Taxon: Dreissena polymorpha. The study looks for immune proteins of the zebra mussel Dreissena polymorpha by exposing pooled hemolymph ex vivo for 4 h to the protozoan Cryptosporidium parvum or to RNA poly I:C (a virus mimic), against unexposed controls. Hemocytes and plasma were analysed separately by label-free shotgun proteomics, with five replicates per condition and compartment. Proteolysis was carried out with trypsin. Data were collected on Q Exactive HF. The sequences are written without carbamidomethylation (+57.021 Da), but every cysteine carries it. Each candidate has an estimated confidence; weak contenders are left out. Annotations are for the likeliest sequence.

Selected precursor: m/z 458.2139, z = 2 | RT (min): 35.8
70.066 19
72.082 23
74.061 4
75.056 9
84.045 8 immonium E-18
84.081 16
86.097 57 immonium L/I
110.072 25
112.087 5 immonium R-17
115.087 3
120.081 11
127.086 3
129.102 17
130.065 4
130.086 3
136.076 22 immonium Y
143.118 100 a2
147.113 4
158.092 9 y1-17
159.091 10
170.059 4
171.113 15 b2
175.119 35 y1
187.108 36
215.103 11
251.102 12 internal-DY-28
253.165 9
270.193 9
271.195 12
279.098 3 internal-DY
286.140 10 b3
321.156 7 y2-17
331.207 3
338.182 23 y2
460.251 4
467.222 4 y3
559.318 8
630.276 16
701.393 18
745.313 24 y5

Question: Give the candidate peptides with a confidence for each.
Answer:
1. GIDYEYR	very strong, 98%